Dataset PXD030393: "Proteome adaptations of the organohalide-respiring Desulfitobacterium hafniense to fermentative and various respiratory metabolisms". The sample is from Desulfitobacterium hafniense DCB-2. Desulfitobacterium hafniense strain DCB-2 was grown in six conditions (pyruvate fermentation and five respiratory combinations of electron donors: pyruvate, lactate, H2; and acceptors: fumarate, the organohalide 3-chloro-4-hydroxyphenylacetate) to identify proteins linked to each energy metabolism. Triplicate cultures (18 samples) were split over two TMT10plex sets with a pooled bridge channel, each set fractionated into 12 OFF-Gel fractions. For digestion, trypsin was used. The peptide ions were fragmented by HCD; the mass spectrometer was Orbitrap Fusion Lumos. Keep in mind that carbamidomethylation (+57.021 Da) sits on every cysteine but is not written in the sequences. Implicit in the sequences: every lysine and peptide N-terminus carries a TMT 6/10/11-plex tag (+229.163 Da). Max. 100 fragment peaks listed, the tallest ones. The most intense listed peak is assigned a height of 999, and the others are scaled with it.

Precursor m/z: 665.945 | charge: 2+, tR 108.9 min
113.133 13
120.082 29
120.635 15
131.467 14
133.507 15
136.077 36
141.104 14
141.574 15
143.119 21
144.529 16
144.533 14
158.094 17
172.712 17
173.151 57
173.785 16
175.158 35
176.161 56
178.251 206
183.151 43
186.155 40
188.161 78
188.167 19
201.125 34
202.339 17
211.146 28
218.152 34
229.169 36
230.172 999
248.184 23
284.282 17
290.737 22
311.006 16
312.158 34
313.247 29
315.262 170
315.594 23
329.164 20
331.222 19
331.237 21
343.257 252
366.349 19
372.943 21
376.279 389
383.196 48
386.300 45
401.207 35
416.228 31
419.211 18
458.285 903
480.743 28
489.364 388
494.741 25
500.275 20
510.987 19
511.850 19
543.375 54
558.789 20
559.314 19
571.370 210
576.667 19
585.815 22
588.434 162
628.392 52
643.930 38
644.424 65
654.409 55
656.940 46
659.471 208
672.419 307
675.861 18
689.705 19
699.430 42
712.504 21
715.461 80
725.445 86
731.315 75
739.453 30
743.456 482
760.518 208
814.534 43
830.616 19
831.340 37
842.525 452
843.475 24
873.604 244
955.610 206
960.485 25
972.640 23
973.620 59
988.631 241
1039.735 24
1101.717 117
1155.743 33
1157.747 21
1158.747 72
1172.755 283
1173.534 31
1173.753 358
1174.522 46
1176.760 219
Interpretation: LDLTAVLK (confidence 0.99)
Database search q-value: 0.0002
Protein match: Transcriptional regulator, CdaR (Dhaf_2339, B8FTD6)
Species: Desulfitobacterium hafniense
Precursor neutral mass: 1329.875 Da
Identified fragments: whole tag (230.172), a1 (315.262), b1 (343.257), y1 (376.279), internal DLTA (401.207), b2 (458.285), y2 (489.364), a3 (543.375), b3 (571.370), y3 (588.434), a4 (644.424), b4-H2O (654.409), precursor-H2O++ (656.940), y4 (659.471), b4 (672.419), a5 (715.461), b5-H2O (725.445), b5 (743.456), y5 (760.518), a6 (814.534), b6 (842.525), y6 (873.604), b7 (955.610), y7 (988.631)